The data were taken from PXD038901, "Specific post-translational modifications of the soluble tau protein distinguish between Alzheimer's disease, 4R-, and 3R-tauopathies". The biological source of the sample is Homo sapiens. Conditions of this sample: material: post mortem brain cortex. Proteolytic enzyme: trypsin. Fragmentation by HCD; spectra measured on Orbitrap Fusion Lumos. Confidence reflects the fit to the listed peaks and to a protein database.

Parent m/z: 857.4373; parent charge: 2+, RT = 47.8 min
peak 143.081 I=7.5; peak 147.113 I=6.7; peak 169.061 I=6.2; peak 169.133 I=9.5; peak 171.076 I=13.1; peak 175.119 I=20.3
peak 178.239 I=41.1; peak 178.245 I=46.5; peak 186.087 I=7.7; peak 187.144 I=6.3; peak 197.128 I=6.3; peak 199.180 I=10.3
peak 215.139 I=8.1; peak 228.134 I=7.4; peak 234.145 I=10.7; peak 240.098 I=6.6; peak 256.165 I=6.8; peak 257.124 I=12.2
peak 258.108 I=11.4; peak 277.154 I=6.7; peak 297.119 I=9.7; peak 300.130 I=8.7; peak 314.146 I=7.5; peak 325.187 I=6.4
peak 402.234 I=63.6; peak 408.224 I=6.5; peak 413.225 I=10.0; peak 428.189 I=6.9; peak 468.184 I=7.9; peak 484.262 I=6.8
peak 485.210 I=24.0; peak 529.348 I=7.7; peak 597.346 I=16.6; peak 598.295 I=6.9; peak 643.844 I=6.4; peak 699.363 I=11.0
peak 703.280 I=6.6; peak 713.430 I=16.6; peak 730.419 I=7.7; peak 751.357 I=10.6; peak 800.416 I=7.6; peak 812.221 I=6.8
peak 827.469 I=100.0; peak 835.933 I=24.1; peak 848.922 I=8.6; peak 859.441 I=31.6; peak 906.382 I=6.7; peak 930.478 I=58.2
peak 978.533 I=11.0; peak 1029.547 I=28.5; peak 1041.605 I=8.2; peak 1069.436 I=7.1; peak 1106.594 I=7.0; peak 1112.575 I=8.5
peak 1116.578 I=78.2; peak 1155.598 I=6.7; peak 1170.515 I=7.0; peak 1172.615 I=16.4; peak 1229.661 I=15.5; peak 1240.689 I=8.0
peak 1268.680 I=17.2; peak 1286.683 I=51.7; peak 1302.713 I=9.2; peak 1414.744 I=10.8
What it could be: {"[Carbamyl]-AGQQGLSVAFDLATHR": "more likely than not"}
Fragment annotation: 175.119 [y1], 413.225 [y3], 484.262 [y4], 597.346 [y5], 859.441 [y7], 930.478 [y8], 1029.547 [y9], 1116.578 [y10], 1229.661 [y11], 1286.683 [y12], 643.844 [y12^2], 1414.744 [y13], 800.416 [y15^2], 300.130 [b3], 428.189 [b4], 485.210 [b5], 598.295 [b6], 1268.680 [y12-H2O], 699.363 [y13-NH3^2], 468.184 [b5-NH3], 848.922 [p-NH3^2], 186.087 [internal GQ], 257.124 [internal QQ], 314.146 [internal GQQ]